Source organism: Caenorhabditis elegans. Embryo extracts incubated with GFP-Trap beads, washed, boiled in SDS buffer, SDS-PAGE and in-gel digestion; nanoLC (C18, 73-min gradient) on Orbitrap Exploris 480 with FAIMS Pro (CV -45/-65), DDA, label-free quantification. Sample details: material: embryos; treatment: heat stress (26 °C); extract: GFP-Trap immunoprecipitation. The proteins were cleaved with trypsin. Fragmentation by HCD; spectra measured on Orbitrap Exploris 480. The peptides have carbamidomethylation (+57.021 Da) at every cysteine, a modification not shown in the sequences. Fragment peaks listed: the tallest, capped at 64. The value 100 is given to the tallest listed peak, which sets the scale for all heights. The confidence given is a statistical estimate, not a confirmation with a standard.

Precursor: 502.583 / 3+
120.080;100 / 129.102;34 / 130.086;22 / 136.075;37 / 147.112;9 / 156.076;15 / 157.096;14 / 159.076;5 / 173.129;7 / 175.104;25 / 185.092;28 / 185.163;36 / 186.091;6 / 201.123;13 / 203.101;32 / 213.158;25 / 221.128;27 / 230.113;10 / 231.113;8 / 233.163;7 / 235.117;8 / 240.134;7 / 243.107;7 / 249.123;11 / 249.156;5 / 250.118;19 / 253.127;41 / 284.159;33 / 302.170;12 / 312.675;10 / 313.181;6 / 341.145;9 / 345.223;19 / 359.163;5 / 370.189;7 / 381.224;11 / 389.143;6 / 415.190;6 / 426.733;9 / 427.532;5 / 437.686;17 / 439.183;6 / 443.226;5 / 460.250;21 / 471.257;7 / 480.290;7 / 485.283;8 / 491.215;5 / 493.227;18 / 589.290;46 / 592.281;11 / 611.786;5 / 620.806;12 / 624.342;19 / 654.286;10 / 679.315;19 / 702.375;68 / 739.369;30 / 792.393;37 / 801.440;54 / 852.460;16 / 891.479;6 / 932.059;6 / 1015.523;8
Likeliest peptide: FTQNYLDGSVKPH (confidence 0.99)
Modifications: none
Molecular formula: C68H100N18O21
Theoretical neutral mass: 1504.7310 Da
Share of listed intensity explained: 34%
Source protein: Protein disulfide-isomerase 2 (pdi-2, Q17770)
Neutral mass: 1504.727 Da
Cleavage: one end was not made by the enzyme
Stretches of unproven order: F1-T2, Q3-N4, G8-S9
Peak identities:
120.080;100 imm(F) / 129.102;34 unknown / 130.086;22 unknown / 136.075;37 imm(Y) / 147.112;9 unknown / 156.076;15 y1 / 157.096;14 unknown / 159.076;5 unknown / 173.129;7 unknown / 175.104;25 unknown / 185.092;28 unknown / 185.163;36 unknown / 186.091;6 unknown / 201.123;13 unknown / 203.101;32 unknown / 213.158;25 unknown / 221.128;27 a2 / 230.113;10 unknown / 231.113;8 b2-H2O / 233.163;7 unknown / 235.117;8 y2-H2O / 240.134;7 unknown / 243.107;7 unknown / 249.123;11 b2 / 249.156;5 unknown / 250.118;19 unknown / 253.127;41 y2 / 284.159;33 unknown / 302.170;12 unknown / 312.675;10 y6(2+) / 313.181;6 unknown / 341.145;9 unknown / 345.223;19 unknown / 359.163;5 unknown / 370.189;7 y7(2+) / 381.224;11 y3 / 389.143;6 unknown / 415.190;6 unknown / 426.733;9 y8(2+) / 427.532;5 unknown / 437.686;17 unknown / 439.183;6 unknown / 443.226;5 unknown / 460.250;21 unknown / 471.257;7 unknown / 480.290;7 y4 / 485.283;8 unknown / 491.215;5 b4 / 493.227;18 unknown / 589.290;46 unknown / 592.281;11 unknown / 611.786;5 unknown / 620.806;12 y11-NH3(2+) / 624.342;19 y6 / 654.286;10 b5 / 679.315;19 unknown / 702.375;68 unknown / 739.369;30 y7 / 792.393;37 unknown / 801.440;54 unknown / 852.460;16 y8 / 891.479;6 unknown / 932.059;6 unknown / 1015.523;8 y9